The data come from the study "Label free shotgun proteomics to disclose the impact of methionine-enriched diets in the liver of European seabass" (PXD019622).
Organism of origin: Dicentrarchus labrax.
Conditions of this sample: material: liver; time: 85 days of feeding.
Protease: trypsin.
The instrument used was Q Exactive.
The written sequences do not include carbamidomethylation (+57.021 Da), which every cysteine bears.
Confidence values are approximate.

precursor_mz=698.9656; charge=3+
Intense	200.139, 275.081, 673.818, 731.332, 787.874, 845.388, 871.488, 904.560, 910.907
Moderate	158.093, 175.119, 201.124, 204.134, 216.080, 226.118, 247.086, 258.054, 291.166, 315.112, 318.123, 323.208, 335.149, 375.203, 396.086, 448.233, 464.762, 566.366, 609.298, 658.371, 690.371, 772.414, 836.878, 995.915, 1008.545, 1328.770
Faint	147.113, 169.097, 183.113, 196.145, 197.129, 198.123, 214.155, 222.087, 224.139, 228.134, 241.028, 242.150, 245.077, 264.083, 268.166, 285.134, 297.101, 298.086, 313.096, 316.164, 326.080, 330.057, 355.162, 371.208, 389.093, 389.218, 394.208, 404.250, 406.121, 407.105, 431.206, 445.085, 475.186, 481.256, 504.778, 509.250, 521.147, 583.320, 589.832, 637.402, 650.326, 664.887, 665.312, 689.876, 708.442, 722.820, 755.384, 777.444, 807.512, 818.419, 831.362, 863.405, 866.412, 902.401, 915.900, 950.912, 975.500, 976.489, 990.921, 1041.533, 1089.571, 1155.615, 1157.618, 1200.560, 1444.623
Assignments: y1 +R at 175.119, y2 +C at 335.149, y3 +L at 448.233, y5 +PL at 658.371, y6 +N at 772.414, y7²⁺ +R at 464.762, y9²⁺ +CE at 609.298, y10²⁺ +E at 673.818, y11²⁺ +D at 731.332, y12²⁺ +I at 787.874, y13²⁺ +D at 845.388, y14²⁺ +M at 910.907, y15²⁺ +C at 990.921, b2 +NC at 275.081, b3 +M at 406.121, b4 +D at 521.147, y1-NH3 at 158.093, y2-NH3 at 318.123, y3-NH3 at 431.206, y6-NH3 at 755.384, y9-NH3 at 1200.560, y11-NH3 at 1444.623, y11-NH3²⁺ at 722.820, y13-NH3²⁺ at 836.878, y14-NH3²⁺ at 902.401, b2-NH3 at 258.054, b3-NH3 at 389.093, a2 at 247.086, int DE at 245.077, int CMD at 407.105, int MDID at 475.186
Match: NCMDIDECERNPLLCR
Match confidence: 0.99
Modified residues: only the fixed ones; Molecular formula: C81H135N27O30S4; Monoisotopic mass: 2093.8751 Da; Precursor mass error: -0.1 ppm; Bond coverage: 13 of 15; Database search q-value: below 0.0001; Observed mass: 2093.875 Da; Order not fixed by the main ion series: C8-E9, P12-L13
Probably co-isolated: QLFHPEQLISGK/2 at m/z 698.88, with y1 at 147.113, y2 at 204.134, b2 at 242.150, y3 at 291.166, b3 at 389.218, y4 at 404.250, y8 at 871.488, y9 at 1008.545, y10 at 1155.615